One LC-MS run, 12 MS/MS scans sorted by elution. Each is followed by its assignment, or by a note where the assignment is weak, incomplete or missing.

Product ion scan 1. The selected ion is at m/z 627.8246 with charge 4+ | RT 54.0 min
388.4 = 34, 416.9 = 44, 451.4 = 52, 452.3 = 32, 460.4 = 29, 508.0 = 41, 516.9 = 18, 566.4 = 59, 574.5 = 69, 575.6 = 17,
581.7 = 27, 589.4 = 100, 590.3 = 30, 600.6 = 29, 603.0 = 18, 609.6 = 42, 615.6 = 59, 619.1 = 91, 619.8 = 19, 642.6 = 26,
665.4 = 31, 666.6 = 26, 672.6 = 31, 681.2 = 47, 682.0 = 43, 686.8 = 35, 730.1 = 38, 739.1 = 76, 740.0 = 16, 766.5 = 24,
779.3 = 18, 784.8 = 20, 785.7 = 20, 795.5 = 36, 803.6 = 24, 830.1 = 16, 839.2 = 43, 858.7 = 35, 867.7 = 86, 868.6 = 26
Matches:
1. (tmtpro)-FHWGSLDGQGSEHTVDK(tmtpro), very strong
Annotated peaks: 589.4: b2, 867.7: y14++, 739.1: y11++ or b11++, 574.5: b7++, 566.4: y2, 451.4: y1, 416.9: b4++, 839.2: y13++, 795.5: y12++, 388.4: b3++, 665.4: y3, 590.3: b2 13C, 460.4: b5++, 581.7: b13+++, 803.6: b12++, 766.5: y4, 516.9: b6++ or y6++, 603.0: b8++, 830.1: y13-H2O++

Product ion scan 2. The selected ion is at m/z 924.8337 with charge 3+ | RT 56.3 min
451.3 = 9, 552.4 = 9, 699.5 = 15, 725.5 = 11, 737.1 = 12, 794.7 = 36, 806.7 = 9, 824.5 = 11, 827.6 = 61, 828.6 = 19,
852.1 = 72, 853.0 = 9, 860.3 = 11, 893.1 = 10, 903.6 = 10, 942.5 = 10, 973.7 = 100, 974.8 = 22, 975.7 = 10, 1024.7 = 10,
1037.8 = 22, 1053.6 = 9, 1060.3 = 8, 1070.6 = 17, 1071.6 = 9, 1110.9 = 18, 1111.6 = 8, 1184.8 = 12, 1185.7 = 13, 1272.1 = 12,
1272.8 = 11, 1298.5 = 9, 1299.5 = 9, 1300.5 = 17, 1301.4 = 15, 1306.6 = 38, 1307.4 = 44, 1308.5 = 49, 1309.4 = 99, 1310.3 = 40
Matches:
1. (tmtpro)-TFTAVSEK(tmtpro)DDQDGAFTK(tmtpro), very strong
Annotated peaks: 973.7: b12++, 852.1: b10++, 827.6: y5, 794.7: b9++, 1037.8: b14++, 828.6: y5 13C, 1110.9: y15++ or b15++, 1070.6: y7, 699.5: y3, 1185.7: y8, 737.1: b8++, 725.5: b4, 824.5: b5, 1024.7: y13++, 942.5: y6, 552.4: y2, 451.3: y1, 1053.6: y7-NH3, 1071.6: y7 13C, 1060.3: y14++

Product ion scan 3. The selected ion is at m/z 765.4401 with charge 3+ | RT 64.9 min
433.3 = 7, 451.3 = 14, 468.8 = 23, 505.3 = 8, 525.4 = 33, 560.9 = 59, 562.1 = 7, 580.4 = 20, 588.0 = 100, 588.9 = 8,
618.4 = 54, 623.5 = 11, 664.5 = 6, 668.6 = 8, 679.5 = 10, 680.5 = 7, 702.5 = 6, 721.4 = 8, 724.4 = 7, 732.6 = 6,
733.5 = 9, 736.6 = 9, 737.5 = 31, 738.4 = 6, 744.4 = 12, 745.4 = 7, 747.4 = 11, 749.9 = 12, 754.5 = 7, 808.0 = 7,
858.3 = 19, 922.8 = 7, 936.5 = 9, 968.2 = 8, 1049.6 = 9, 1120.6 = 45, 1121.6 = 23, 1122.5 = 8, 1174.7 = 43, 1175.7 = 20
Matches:
1. (tmtpro)-R(cit)SMGGAAIAPPTSLVEK(tmtpro), strong
Annotated peaks: 588.0: y8++, 560.9: b9++, 1120.6: b9, 1174.7: y8, 525.4: b8++, 737.5: b4, 468.8: b7++, 1121.6: b9 13C, 580.4: y2, 1175.7: y8 13C, 858.3: b15++, 451.3: y1, 623.5: y9++, 679.5: y3, 936.5: b7, 1049.6: b8, 808.0: y14++, 738.4: b4 13C

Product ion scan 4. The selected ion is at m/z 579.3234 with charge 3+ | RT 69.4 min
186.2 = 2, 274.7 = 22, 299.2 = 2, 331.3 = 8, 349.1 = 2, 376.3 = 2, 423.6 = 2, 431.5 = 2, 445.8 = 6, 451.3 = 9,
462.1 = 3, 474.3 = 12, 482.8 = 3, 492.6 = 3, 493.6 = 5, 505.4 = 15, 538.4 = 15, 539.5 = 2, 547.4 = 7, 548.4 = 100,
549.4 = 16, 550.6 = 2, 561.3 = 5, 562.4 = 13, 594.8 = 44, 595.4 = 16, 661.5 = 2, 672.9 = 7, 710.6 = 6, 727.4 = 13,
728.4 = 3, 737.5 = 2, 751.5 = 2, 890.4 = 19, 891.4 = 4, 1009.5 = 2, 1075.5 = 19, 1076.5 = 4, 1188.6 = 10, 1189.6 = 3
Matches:
1. (tmtpro)-ASC(triox)LYGQLPK(tmtpro), strong
Annotated peaks: 548.4: y2, 594.8: b8++, 274.7: y2++, 1075.5: b7, 890.4: b5, 549.4: y2 13C, 538.4: b7++, 505.4: y6++, 727.4: b4, 474.3: b6++, 1188.6: b8, 451.3: y1, 331.3: y3++, 445.8: b5++, 1076.5: b7 13C, 891.4: b5 13C, 1189.6: b8 13C, 728.4: b4 13C, 423.6: y5++, 661.5: y3, 1009.5: y6, 376.3: b1

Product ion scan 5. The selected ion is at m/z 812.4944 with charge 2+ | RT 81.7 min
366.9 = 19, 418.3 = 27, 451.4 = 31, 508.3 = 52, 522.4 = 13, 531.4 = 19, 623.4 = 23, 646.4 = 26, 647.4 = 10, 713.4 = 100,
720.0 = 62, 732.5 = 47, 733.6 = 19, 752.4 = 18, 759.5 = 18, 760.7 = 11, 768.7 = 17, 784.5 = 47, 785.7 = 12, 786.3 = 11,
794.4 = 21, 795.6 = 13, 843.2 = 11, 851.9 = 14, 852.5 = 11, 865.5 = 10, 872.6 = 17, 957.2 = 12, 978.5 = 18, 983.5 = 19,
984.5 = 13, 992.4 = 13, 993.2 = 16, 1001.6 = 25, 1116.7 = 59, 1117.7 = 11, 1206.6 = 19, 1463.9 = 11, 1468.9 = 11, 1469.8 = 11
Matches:
1. (tmtpro)-IIDLLEN(deam)GK(tmtpro), very strong
Annotated peaks: 1116.7: b7, 508.3: y2, 451.4: y1, 418.3: b1, 646.4: b3, 1001.6: b6, 623.4: y3, 531.4: b2, 1206.6: y8, 983.5: b6-H2O, 978.5: y6, 759.5: b4, 752.4: y4, 872.6: b5, 984.5: b6-H2O 13C, 760.7: b4 13C, 1117.7: b7 13C, 865.5: y5, 647.4: b3 13C

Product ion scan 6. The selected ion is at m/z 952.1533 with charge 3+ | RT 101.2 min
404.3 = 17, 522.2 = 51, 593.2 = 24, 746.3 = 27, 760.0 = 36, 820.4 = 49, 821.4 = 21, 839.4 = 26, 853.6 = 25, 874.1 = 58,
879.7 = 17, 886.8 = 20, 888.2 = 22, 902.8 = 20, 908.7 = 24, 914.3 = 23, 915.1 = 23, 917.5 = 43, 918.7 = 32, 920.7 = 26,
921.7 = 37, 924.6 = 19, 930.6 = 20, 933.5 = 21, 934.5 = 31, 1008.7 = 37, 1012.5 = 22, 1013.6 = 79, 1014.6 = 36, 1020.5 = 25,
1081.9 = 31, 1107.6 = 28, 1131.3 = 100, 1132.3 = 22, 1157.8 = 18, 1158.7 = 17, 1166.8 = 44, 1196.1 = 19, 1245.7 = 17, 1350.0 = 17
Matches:
1. (tmtpro)-VAPNDLVFDGWDISSLNLAEAM(ox)R isolated at M+1, strong
Annotated peaks: 1131.3: b18++, 1013.6: b7, 874.1: b13++, 522.2: y4, 820.4: y7, 1166.8: b19++, 917.5: b14++, 1008.7: b16-H2O++, 760.0: b11++, 1014.6: b7 13C, 1107.6: y10, 1020.5: y9, 908.7: b14-H2O++, 593.2: y5, 933.5: y8, 821.4: y7 13C, 1157.8: b19-H2O++, 404.3: b1

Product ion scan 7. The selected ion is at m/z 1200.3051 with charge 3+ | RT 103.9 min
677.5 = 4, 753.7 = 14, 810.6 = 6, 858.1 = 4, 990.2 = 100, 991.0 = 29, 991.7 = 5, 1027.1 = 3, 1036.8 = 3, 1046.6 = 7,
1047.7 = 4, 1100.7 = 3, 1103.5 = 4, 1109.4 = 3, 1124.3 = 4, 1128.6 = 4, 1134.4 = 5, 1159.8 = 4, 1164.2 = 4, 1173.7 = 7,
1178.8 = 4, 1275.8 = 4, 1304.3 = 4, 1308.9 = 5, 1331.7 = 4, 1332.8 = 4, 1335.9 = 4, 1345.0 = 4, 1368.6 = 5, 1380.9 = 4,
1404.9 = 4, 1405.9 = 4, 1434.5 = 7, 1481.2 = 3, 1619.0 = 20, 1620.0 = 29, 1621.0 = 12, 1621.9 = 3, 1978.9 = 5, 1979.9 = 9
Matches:
1. (tmtpro)-LVYVGISIENIIPPQEPDFSEDQEEK(tmtpro) isolated at M+2, weak
Annotated peaks: 990.2: y14++, 1619.0: b12, 753.7: b11++, 1046.6: y15++, 1978.9: y14, 1380.9: b22++, 1036.8: b7

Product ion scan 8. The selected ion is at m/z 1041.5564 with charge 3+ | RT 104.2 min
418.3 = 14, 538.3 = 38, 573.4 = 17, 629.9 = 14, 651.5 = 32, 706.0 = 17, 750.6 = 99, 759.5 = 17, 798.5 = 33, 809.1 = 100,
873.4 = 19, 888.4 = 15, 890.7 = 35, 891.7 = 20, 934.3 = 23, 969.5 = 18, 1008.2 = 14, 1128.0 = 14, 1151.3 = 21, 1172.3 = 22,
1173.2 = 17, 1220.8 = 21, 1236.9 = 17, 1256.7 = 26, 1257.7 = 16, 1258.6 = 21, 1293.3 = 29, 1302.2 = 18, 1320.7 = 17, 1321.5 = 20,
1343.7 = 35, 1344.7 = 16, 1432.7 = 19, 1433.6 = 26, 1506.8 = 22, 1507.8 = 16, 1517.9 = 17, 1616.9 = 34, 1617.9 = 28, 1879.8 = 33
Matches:
1. (tmtpro)-IPLQMEELSTAVYSN(deam)DDLFISK(tmtpro), strong
Annotated peaks: 809.1: b12++, 750.6: b11-H2O++, 538.3: y2, 1343.7: y9, 890.7: b13++, 1616.9: b12, 798.5: y4, 651.5: y3, 1293.3: b20++, 1617.9: b12 13C, 1256.7: y8, 934.3: b14++, 1506.8: y10, 1258.6: b8, 1236.9: b19++, 759.5: b11++, 573.4: b7++, 1517.9: b11, 1507.8: y10 13C, 1257.7: y8 13C, 1344.7: y9 13C, 418.3: b1, 629.9: b8++

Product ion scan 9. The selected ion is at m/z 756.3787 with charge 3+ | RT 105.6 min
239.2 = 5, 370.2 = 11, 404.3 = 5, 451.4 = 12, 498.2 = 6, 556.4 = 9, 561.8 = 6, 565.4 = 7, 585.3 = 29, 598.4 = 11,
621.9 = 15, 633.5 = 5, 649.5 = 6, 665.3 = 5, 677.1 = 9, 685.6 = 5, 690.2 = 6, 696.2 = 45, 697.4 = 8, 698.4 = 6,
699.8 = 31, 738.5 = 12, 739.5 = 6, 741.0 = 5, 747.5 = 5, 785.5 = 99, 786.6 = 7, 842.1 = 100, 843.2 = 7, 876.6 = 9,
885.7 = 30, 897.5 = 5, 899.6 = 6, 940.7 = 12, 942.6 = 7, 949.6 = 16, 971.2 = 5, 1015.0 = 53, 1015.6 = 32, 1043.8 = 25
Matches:
1. (tmtpro)-SGSISYTELQQALSQMGY, strong
Annotated peaks: 842.1: b13++, 785.5: b12++, 1015.0: b16++, 885.7: b14++, 585.3: y5, 1043.8: b17++, 949.6: b15++, 621.9: b9++, 940.7: b15-H2O++, 370.2: y3, 876.6: b14-H2O++, 677.1: b10-H2O++, 649.5: b4, 899.6: b6, 498.2: y4, 897.5: y8, 741.0: b11-H2O++, 239.2: y2

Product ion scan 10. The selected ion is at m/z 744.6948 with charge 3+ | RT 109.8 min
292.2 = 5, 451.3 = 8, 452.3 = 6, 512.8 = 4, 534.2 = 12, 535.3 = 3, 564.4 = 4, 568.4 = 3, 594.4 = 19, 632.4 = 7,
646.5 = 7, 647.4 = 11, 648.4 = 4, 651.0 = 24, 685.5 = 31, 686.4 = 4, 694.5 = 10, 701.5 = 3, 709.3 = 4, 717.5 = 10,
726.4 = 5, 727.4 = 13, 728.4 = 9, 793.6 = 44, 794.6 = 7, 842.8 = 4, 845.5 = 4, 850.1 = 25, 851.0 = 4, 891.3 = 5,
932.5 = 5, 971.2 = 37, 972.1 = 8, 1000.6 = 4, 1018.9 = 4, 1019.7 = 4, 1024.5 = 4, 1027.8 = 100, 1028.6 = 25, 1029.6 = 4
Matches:
1. (tmtpro)-M(ox)PC(cam)AEDYLSVVLNQLC(cam), very strong
Annotated peaks: 1027.8: b15++, 793.6: b11++, 971.2: b14++, 685.5: b9-H2O++, 850.1: b12++, 651.0: b8++, 594.4: b7++, 534.2: y4, 647.4: y5, 694.5: b9++, 452.3: b1, 932.5: y8, 292.2: y2, 891.3: b5-H2O, 648.4: y5 13C, 845.5: y7, 709.3: b3, 1024.5: b6, 535.3: y4 13C

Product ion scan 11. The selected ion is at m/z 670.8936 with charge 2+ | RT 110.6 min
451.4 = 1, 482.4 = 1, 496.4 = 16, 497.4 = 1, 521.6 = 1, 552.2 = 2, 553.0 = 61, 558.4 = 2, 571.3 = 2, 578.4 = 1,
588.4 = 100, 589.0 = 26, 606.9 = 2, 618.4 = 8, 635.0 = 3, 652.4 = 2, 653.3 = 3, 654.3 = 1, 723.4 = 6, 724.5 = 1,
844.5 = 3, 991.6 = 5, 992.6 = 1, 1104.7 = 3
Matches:
1. (tmtpro)-TVLPEFLAF, strong
Annotated peaks: 618.4: b3, 723.4: y6, 991.6: b6, 1104.7: b7, 844.5: b5, 724.5: y6 13C, 992.6: b6 13C

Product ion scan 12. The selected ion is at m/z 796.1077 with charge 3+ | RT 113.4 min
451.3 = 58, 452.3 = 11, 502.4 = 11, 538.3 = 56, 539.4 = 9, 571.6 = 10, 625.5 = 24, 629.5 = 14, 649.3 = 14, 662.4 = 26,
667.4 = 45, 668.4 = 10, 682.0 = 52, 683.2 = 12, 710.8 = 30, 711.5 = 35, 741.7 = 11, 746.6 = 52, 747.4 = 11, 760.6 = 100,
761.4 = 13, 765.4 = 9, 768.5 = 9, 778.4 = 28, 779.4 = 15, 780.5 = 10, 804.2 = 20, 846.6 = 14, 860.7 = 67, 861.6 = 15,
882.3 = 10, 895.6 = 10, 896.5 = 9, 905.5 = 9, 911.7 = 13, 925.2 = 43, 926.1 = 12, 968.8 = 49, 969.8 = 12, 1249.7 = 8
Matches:
1. (tmtpro)-LMLPDFDLLEDIESK(tmtpro), very strong
Annotated peaks: 860.7: b12++, 451.3: y1, 538.3: y2, 682.0: b9++, 746.6: b10++, 968.8: b14++, 667.4: y3, 925.2: b13++, 662.4: b3, 625.5: b8++, 804.2: b11++, 846.6: a5, 452.3: y1 13C, 668.4: y3 13C, 895.6: y5, 539.4: y2 13C, 1249.7: b8

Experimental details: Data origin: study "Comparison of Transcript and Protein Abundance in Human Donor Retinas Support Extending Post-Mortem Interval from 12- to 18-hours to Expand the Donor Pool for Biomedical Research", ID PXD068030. Material from Homo sapiens was analysed. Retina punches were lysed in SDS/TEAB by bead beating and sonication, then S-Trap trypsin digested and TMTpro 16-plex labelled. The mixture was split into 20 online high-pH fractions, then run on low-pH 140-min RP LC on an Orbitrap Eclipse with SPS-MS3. Sample conditions: material: retina (macular punch inferior to fovea); mixed in multiplex: post-mortem interval 12 h and 18 h, 7 donors; fraction: high pH fraction 29% acetonitrile. Proteins were subjected to digestion with trypsin. The measurements used Orbitrap Eclipse as the mass spectrometer and CID for fragmentation. Fragment m/z values are accurate only to about 0.5.